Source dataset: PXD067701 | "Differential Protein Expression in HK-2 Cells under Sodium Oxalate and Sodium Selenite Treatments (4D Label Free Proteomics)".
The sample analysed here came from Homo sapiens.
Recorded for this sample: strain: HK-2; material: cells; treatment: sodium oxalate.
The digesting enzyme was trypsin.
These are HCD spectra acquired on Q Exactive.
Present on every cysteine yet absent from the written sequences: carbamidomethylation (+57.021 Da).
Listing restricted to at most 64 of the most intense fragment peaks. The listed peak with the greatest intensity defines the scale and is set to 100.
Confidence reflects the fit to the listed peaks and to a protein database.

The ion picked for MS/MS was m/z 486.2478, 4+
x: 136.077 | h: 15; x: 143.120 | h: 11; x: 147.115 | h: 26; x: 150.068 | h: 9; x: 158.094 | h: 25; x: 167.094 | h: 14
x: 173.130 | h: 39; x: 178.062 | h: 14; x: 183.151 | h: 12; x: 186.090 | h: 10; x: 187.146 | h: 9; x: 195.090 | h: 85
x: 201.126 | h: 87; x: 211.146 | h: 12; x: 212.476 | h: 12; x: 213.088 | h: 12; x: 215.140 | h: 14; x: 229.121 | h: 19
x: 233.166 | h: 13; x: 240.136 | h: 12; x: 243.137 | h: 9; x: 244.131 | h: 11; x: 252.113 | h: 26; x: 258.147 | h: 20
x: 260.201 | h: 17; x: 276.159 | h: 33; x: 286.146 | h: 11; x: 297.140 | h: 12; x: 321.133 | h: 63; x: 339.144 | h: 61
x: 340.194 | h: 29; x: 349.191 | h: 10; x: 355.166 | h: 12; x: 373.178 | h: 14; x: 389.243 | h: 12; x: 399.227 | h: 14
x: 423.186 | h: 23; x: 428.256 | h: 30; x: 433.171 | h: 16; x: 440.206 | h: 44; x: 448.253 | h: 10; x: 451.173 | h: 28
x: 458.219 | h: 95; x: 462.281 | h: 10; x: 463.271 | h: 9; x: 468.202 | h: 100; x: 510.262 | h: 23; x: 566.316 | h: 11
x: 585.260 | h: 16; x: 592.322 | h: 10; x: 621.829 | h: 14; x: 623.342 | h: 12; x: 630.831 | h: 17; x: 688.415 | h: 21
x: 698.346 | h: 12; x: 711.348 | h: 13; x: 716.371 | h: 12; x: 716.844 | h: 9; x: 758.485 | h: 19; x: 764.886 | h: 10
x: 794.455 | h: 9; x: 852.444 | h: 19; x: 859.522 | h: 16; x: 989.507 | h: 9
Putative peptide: DINAPDVEVHGPDWHLK
Posterior probability: 75%
Precursor neutral mass: 1940.962 Da
Assigned peaks:
- 147.115: y1
- 260.201: y2
- 852.444: y7
- 989.507: y8
- 764.886: y13²⁺
- 510.262: y13³⁺
- 229.121: b2
- 566.316: y4-NH3
- 201.126: a2